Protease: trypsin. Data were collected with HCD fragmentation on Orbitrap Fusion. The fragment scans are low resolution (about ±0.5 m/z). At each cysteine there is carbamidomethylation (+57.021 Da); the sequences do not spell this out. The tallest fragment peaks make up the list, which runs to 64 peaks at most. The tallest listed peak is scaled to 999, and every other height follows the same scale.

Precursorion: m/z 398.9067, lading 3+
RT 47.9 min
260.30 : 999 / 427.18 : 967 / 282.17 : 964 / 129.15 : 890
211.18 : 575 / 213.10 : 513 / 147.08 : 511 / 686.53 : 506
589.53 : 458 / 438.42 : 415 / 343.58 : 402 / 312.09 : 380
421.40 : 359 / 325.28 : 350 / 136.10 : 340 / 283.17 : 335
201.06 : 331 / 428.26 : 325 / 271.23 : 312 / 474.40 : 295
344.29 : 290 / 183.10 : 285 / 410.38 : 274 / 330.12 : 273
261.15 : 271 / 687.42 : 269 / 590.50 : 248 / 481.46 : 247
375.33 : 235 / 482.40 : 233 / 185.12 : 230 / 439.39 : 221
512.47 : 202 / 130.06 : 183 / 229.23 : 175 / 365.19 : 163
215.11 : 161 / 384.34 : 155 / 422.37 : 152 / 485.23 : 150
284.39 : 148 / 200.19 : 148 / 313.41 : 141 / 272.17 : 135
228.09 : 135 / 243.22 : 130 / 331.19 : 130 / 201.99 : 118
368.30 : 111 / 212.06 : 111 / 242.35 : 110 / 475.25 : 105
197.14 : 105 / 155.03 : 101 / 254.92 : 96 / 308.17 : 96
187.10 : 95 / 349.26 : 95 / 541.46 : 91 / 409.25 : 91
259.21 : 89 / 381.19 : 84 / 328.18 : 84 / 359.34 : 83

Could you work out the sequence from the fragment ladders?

Precursor at m/z 398.9067 and 3+, hence neutral mass 1193.698 Da.

Reading from the C-terminal end, the y series starts at water plus a proton (19.018):
y1 147.08: +128.06 = K/Q
y2 260.30: +113.22 = L/I
y3 375.33: +115.03 = D
y4 474.40: +99.07 = V
y5 589.53: +115.13 = D
y6 686.53: +97.00 = P
Step from the final y ion to the whole peptide (MH+): 508.18 = an unassigned stretch

b series | from N-terminus | start H+ (1.007):
b(n) 325.28: +324.27 = an unassigned stretch
b(n) 438.42: +113.14 = L/I

Across the two ladders, b 438.42 to the complement of y 686.53: 70.76 = A

So far the sequence reads [gap 324.27]LAPDVDL(K/Q), with masses in place of the unread parts. Mass does not tell L from I, so L stands for either.

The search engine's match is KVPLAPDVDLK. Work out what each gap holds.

KVP weighs 324.216, for the gap of 324.27.
Total: 1193.702 Da calculated, 1193.698 Da from the precursor.

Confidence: confident
Peak labels: y1 147.08 | y2 260.30 | y3 375.33 | y4 474.40 | y5 589.53 | y6 686.53 | b3 325.28 | b4 438.42 | y1-H2O 129.15 | y2-NH3 243.22 | b4-NH3 421.40 | y4 iso1 475.25 | y6 iso1 687.42